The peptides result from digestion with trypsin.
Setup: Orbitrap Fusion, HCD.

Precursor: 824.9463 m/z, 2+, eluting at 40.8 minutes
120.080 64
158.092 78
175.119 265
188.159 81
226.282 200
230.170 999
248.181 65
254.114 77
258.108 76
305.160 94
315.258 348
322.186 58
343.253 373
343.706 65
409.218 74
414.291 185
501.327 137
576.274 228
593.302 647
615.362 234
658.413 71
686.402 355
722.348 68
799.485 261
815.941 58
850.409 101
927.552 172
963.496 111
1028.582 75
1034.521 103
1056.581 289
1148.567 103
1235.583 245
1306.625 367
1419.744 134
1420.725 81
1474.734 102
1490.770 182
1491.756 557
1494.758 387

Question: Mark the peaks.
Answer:
ion	m/z
immonium F	120.080
y1-NH3	158.092
y1	175.119
tag ion	230.170
QE internal	258.108
y2-NH3	305.160
a1	315.258
y2	322.186
b1	343.253
y3	409.218
b2	414.291
b3	501.327
y5-NH3	576.274
y5	593.302
b4	615.362
b5	686.402
y6	722.348
b6	799.485
precursor-H2O^2+	815.941
y7	850.409
b7	927.552
y8	963.496
y9	1034.521
b8	1056.581
y10	1148.567
y11	1235.583
y12	1306.625

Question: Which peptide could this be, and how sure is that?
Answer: [+229.1629]-LASNALQEPSSFR
Conf.: 99%